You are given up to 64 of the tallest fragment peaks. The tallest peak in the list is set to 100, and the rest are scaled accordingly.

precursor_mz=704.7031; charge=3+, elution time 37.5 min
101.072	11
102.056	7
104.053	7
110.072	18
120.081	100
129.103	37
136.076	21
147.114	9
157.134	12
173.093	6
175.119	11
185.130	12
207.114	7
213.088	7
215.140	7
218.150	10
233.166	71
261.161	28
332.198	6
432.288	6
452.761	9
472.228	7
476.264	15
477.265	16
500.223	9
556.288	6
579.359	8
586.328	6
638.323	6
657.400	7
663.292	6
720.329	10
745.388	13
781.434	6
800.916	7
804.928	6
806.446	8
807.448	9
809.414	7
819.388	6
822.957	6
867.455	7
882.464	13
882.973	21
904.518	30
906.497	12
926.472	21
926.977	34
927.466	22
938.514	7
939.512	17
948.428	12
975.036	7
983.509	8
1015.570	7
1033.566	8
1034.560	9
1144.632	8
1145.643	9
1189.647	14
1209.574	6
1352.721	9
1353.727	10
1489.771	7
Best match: FLAYQHYGVEPDIFTLAK, 0.99
Mods: none | Elemental formula: C102H146N22O27 | Theoretical neutral mass: 2111.0728 Da | Explained intensity: 66% | Backbone bonds with an ion: 13 of 17 | Observed mass: 2111.087 Da | Stretches of unproven order: F1-L2, G8-V9, D12-I13, T15-L16
Fragment matches: 147.114 -> y(1), 218.150 -> y(2), 432.288 -> y(4), 579.359 -> y(5), 807.448 -> y(7), 904.518 -> y(8), 452.761 -> y(8)^2+, 1033.566 -> y(9), 1189.647 -> y(11), 1352.721 -> y(12), 1489.771 -> y(13), 745.388 -> y(13)^2+, 809.414 -> y(14)^2+, 926.472 -> y(16)^2+, 261.161 -> b(2), 332.198 -> b(3), 983.509 -> b(17)^2+, 129.103 -> y(1)-H2O, 586.328 -> y(11)-H2O^2+, 800.916 -> y(14)-NH3^2+, 233.166 -> a(2), 157.134 -> internal LA-CO, 185.130 -> internal LA, 213.088 -> internal PD, 215.140 -> internal TL, 101.072 -> Imm-Q, 102.056 -> Imm-E, 110.072 -> Imm-H, 120.081 -> Imm-F, 136.076 -> Imm-Y, 926.977 -> y(16)^2+ isotope, 1034.560 -> y(9) isotope, 1353.727 -> y(12) isotope

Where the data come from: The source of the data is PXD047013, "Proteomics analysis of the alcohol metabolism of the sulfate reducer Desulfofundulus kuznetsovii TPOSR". This one is from Desulfofundulus sp. TPOSR. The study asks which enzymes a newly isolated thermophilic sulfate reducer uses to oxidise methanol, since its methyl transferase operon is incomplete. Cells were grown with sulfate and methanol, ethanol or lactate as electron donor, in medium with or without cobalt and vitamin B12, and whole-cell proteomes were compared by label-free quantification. Sample conditions: strain: TPOSR (DSM 110707); genome: GCF_011393055.1; material: cells; treatment: lactate (20 mM) as electron donor; time: mid-exponential phase. Digestion was done with trypsin. Instrument: Orbitrap Exploris 480, HCD.